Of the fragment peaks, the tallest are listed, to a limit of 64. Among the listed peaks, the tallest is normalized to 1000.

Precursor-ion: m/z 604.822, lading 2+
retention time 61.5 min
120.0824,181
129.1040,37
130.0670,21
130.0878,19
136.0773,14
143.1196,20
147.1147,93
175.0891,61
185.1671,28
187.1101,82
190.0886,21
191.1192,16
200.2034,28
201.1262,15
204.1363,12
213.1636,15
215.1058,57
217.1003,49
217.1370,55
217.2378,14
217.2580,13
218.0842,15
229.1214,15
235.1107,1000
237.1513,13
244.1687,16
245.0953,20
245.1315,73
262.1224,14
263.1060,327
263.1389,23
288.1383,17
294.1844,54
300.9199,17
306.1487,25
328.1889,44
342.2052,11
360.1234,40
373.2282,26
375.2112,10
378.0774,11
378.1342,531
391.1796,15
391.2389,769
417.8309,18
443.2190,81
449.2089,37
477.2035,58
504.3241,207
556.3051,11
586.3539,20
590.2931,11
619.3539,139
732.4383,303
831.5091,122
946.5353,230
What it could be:
1) DFDVIDIPFK - 0.99
Molecular formula: C58H85N11O17; Intensity explained: 90%; Backbone bonds with an ion: 8 of 9; Neutral mass: 1207.629 Da
Interpreted peaks: 147.1147: y1, 294.1844: y2, 391.2389: y3, 504.3241: y4, 619.3539: y5, 732.4383: y6, 831.5091: y7, 946.5353: y8, 263.1060: b2, 378.1342: b3, 477.2035: b4, 590.2931: b5, 129.1040: y1-H2O, 130.0878: y1-NH3, 373.2282: y3-H2O, 245.0953: b2-H2O, 360.1234: b3-H2O, 235.1107: a2, 449.2089: a4, 185.1671: int(VI-CO), 187.1101: int(DV-CO), 201.1262: int(ID-CO), 213.1636: int(VI), 215.1058: int(DV), 217.1370: int(PF-CO), 229.1214: int(ID), 245.1315: int(PF), 328.1889: int(DVI), 342.2052: int(IDI), 443.2190: int(DVID), 120.0824: immonium F

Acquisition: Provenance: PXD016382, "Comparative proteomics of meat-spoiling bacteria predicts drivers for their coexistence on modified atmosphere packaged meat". Recorded for this sample: material: bacterial cells; medium: meat simulation medium; time: exponential growth phase. Proteolysis: trypsin. MS instrument: Q Exactive HF-X | fragmentation: HCD.